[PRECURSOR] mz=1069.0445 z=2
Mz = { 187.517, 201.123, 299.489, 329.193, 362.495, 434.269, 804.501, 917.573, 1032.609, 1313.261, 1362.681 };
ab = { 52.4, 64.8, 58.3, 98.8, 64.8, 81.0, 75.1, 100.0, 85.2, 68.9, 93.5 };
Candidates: {"DIDQAETFGQDLLNLGFLK": 0.60}
Peak assignments:
m/z 804.501: y7
m/z 917.573: y8
m/z 1032.609: y9
m/z 201.123: a2

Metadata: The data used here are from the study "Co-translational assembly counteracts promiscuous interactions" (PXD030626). The sample originates from Saccharomyces cerevisiae. The study asks whether structural motifs in yeast nucleoporins drive co-translational assembly of nuclear pore subcomplexes. Quantitative mass spectrometry of StrepII-tagged Nsp1 pull-downs compared complex composition between Nup57 wild-type and Nup57 mutant strains (alpha-beta domain deletion and CCS1 chimeras with Nup82). Recorded for this sample: material: affinity pull-down eluate. The proteins had been digested by trypsin. These spectra were measured on Orbitrap Fusion Lumos. Where isotope peaks gave a fragment's charge, it was converted to its singly charged m/z.